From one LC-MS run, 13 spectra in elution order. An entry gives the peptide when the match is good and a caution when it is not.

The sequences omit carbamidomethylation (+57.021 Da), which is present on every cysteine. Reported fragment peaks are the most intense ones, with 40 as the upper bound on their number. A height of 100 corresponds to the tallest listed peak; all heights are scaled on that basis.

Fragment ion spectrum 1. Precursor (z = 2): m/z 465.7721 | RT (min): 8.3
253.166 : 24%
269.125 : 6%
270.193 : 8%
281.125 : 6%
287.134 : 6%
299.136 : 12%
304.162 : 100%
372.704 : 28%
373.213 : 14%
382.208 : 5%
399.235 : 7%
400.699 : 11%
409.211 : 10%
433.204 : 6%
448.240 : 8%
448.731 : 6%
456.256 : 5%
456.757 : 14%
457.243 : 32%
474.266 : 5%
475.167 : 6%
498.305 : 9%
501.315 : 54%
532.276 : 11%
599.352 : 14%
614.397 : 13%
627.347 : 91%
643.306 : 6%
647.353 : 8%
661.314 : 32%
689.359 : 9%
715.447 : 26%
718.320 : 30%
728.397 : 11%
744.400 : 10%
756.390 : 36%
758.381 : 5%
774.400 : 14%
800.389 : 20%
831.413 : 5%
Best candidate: NTTIPTRK
Probability: 85%
Next best: other (prob. 15%)
Modified residues: none
Backbone bonds with an ion: 3 of 7
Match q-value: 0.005
Order taken from the database: N1-T2, P5-K8
Fragment annotation:
253.166 : 24% = unassigned
269.125 : 6% = unassigned
270.193 : 8% = unassigned
281.125 : 6% = unassigned
287.134 : 6% = unassigned
299.136 : 12% = b3-18
304.162 : 100% = unassigned
372.704 : 28% = unassigned
373.213 : 14% = unassigned
382.208 : 5% = unassigned
399.235 : 7% = unassigned
400.699 : 11% = unassigned
409.211 : 10% = unassigned
433.204 : 6% = unassigned
448.240 : 8% = unassigned
448.731 : 6% = unassigned
456.256 : 5% = unassigned
456.757 : 14% = unassigned
457.243 : 32% = unassigned
474.266 : 5% = unassigned
475.167 : 6% = unassigned
498.305 : 9% = unassigned
501.315 : 54% = y4
532.276 : 11% = unassigned
599.352 : 14% = unassigned
614.397 : 13% = y5
627.347 : 91% = unassigned
643.306 : 6% = unassigned
647.353 : 8% = unassigned
661.314 : 32% = unassigned
689.359 : 9% = unassigned
715.447 : 26% = y6
718.320 : 30% = unassigned
728.397 : 11% = unassigned
744.400 : 10% = unassigned
756.390 : 36% = unassigned
758.381 : 5% = unassigned
774.400 : 14% = unassigned
800.389 : 20% = unassigned
831.413 : 5% = unassigned

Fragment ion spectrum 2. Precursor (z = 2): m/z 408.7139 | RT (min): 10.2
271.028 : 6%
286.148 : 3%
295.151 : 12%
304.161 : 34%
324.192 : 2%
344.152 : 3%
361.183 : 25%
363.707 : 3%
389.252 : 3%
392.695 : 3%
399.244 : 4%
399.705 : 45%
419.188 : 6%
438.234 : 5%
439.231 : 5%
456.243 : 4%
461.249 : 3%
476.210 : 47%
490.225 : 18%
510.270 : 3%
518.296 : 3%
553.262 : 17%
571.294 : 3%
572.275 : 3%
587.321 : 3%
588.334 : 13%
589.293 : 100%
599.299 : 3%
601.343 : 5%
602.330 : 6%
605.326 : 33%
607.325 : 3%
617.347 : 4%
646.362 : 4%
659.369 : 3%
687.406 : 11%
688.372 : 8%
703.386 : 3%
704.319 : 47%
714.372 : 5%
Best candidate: QVLDDAR
Probability: 75%
Next best: other (prob. 25%)
Fragment annotation:
271.028 : 6% = unassigned
286.148 : 3% = y5-18(2+)
295.151 : 12% = y5(2+)
304.161 : 34% = unassigned
324.192 : 2% = b3-17
344.152 : 3% = y3-17
361.183 : 25% = y3
363.707 : 3% = unassigned
389.252 : 3% = unassigned
392.695 : 3% = unassigned
399.244 : 4% = unassigned
399.705 : 45% = precursor-18(2+)
419.188 : 6% = unassigned
438.234 : 5% = b4-18
439.231 : 5% = unassigned
456.243 : 4% = b4
461.249 : 3% = unassigned
476.210 : 47% = y4
490.225 : 18% = unassigned
510.270 : 3% = unassigned
518.296 : 3% = unassigned
553.262 : 17% = b5-18
571.294 : 3% = unassigned
572.275 : 3% = unassigned
587.321 : 3% = unassigned
588.334 : 13% = unassigned
589.293 : 100% = y5
599.299 : 3% = unassigned
601.343 : 5% = unassigned
602.330 : 6% = unassigned
605.326 : 33% = unassigned
607.325 : 3% = unassigned
617.347 : 4% = unassigned
646.362 : 4% = unassigned
659.369 : 3% = unassigned
687.406 : 11% = unassigned
688.372 : 8% = unassigned
703.386 : 3% = unassigned
704.319 : 47% = unassigned
714.372 : 5% = unassigned

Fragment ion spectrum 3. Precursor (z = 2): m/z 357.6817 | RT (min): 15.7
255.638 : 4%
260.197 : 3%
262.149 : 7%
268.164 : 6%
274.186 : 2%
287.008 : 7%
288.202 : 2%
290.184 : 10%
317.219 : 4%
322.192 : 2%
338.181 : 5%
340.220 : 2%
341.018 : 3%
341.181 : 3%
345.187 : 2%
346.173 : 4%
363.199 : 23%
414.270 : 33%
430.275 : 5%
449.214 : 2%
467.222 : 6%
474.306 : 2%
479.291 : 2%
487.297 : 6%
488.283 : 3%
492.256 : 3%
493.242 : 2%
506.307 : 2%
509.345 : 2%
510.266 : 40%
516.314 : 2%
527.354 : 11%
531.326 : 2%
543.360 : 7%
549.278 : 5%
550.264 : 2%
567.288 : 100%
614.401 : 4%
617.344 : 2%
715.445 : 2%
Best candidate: none found

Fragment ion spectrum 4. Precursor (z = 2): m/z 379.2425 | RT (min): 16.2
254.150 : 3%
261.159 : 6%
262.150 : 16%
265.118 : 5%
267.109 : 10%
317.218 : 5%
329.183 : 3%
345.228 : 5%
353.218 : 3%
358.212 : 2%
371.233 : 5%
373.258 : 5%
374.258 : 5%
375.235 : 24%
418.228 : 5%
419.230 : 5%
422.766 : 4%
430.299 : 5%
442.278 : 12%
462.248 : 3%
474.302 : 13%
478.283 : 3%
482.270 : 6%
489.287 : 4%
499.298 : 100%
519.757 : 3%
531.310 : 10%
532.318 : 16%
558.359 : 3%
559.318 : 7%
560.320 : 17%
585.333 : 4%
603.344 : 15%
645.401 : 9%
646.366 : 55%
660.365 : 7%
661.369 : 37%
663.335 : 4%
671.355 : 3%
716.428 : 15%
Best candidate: none found
Several fragments fit a peptide of similar m/z: YEKIEVLSR (3+, m/z 379.55): 262.150 y2; 375.235 y3; 474.302 y4; 603.344 y5; 663.335 b5; 716.428 y6

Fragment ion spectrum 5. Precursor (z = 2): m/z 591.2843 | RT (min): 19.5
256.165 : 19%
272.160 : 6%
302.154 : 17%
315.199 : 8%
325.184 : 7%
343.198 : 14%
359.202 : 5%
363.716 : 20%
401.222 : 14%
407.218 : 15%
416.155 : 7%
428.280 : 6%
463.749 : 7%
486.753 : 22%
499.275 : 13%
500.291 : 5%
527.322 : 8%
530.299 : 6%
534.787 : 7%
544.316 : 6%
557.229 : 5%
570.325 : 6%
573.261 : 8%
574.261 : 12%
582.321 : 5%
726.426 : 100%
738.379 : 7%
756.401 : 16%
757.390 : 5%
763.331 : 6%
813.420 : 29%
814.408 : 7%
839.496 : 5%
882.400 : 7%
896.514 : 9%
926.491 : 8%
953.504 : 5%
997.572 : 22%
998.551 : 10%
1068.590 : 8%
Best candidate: unknown

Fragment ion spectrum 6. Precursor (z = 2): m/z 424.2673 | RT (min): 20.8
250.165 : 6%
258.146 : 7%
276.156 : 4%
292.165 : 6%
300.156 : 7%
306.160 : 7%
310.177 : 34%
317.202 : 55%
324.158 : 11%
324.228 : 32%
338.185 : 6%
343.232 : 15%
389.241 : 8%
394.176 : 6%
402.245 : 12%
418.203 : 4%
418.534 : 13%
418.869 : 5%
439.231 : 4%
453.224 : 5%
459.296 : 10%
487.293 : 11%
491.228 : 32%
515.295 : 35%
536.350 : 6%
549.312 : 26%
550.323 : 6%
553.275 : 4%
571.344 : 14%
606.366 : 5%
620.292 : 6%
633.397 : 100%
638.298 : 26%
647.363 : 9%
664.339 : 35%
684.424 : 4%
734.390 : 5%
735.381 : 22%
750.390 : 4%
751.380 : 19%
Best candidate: TIPIIYK
Probability: 45%
Next best: other (prob. 55%)
Fragment annotation:
250.165 : 6% = unassigned
258.146 : 7% = unassigned
276.156 : 4% = unassigned
292.165 : 6% = y2-18
300.156 : 7% = unassigned
306.160 : 7% = unassigned
310.177 : 34% = y2
317.202 : 55% = y5(2+)
324.158 : 11% = unassigned
324.228 : 32% = int(IPI)
338.185 : 6% = unassigned
343.232 : 15% = unassigned
389.241 : 8% = unassigned
394.176 : 6% = unassigned
402.245 : 12% = unassigned
418.203 : 4% = unassigned
418.534 : 13% = unassigned
418.869 : 5% = unassigned
439.231 : 4% = unassigned
453.224 : 5% = unassigned
459.296 : 10% = unassigned
487.293 : 11% = int(PIIY)
491.228 : 32% = unassigned
515.295 : 35% = unassigned
536.350 : 6% = y4
549.312 : 26% = unassigned
550.323 : 6% = unassigned
553.275 : 4% = unassigned
571.344 : 14% = unassigned
606.366 : 5% = unassigned
620.292 : 6% = unassigned
633.397 : 100% = y5
638.298 : 26% = unassigned
647.363 : 9% = unassigned
664.339 : 35% = unassigned
684.424 : 4% = unassigned
734.390 : 5% = unassigned
735.381 : 22% = unassigned
750.390 : 4% = unassigned
751.380 : 19% = unassigned

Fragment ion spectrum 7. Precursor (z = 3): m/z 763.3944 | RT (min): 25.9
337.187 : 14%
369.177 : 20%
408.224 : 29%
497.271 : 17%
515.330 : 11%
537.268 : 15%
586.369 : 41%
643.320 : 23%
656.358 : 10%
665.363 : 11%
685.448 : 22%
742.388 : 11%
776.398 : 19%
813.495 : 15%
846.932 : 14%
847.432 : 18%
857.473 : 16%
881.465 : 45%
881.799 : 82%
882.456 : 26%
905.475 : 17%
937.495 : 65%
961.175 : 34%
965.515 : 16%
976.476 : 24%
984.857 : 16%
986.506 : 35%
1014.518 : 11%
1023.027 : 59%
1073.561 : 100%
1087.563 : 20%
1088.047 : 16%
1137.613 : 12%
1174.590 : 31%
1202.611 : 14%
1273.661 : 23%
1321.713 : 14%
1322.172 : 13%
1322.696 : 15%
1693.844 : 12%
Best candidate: unassigned

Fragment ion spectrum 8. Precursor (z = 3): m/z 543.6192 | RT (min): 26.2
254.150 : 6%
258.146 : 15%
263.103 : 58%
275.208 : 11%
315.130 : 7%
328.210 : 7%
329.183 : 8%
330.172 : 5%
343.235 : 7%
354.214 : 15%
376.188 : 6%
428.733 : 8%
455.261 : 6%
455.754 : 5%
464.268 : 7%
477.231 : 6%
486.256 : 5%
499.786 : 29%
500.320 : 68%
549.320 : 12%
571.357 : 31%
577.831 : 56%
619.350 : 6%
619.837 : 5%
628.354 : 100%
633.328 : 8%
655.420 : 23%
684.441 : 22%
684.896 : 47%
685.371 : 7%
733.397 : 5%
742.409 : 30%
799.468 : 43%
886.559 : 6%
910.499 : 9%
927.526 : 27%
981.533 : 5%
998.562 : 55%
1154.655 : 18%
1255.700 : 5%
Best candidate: unassigned
Several fragments fit a peptide of similar m/z: FDITGVAQDLAPQKK (3+, m/z 544.30): 263.103 b2; 275.208 y2; 376.188 b3; 477.231 b4; 500.320 y4; 571.357 y5; 633.328 b6; 684.441 y6; 799.468 y7; 927.526 y8; 998.562 y9; 1154.655 y11; 1255.700 y12

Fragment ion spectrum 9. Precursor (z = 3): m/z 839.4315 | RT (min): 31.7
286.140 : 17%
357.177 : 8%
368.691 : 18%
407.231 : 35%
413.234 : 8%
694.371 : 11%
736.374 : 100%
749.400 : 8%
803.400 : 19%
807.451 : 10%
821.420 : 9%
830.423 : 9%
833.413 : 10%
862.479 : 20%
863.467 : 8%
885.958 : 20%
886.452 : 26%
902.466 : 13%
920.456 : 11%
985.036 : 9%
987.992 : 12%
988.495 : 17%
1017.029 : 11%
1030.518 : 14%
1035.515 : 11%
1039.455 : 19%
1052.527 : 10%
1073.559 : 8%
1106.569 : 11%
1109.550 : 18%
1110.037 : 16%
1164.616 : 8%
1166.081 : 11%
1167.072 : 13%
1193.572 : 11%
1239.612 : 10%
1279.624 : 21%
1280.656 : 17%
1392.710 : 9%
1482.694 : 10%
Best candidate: no confident match

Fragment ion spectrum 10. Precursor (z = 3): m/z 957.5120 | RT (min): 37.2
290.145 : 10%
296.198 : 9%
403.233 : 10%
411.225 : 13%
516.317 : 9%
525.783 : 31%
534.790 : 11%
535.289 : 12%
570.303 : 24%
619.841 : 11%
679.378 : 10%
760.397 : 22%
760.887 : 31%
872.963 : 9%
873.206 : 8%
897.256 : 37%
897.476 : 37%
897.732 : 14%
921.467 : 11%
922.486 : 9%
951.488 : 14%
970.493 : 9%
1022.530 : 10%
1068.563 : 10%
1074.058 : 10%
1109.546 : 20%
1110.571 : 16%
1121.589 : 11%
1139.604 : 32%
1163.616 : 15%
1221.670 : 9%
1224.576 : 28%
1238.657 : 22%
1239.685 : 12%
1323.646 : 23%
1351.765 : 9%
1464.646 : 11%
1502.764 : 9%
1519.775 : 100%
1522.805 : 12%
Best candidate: no confident match

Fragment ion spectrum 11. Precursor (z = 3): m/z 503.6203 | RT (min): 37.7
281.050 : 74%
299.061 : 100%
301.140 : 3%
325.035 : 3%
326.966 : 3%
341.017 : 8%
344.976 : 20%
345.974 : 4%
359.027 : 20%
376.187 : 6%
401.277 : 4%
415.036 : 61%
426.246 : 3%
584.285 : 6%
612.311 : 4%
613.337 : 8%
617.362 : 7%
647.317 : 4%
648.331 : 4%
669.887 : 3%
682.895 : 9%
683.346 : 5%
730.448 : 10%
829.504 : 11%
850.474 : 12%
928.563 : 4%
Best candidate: no peptide assigned

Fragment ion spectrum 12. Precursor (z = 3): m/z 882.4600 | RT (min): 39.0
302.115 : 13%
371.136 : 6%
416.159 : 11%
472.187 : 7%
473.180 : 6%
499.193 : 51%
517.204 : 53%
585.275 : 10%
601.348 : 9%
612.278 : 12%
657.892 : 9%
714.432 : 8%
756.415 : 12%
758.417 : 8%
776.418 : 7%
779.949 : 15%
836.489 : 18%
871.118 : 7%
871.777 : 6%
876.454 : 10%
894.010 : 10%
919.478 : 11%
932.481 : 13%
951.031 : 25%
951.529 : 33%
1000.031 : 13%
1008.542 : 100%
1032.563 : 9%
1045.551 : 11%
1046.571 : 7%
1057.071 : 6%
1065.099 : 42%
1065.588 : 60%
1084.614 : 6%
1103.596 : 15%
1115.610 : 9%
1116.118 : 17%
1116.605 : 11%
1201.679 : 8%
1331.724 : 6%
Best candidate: not identified

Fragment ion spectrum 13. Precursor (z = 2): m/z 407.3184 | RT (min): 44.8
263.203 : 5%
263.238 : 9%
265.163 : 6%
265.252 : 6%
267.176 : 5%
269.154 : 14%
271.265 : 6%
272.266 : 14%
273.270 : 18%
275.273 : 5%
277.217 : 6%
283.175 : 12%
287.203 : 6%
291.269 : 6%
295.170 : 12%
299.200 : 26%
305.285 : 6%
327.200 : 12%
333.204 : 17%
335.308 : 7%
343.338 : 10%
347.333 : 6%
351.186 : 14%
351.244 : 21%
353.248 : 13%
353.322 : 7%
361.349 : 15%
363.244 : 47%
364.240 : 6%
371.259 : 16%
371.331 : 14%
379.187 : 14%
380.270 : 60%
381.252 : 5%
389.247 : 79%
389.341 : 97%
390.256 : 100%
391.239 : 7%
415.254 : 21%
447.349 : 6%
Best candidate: unidentified

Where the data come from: The biological material was derived from Myxococcus xanthus. The study asks how the diguanylate cyclase DmxA is recruited to the cell division site in Myxococcus xanthus and how its cytokinesis-timed c-di-GMP burst yields phenotypically similar daughter cells. Proximity labelling with miniTurbo-tagged baits (DmxA, FtsK) versus an sfGFP-miniTurbo control was used in cephalexin-treated cells to find divisome partners. Sample conditions: material: cells; treatment: biotin 100 µM and cephalexin 35 µg/ml; time: 4 h; medium: 1% CTT liquid medium; extract: streptavidin enrichment of biotinylated proteins, on-bead tryptic digest. enzyme=trypsin. The peptide ions were fragmented by HCD; the mass spectrometer was Orbitrap Exploris 480.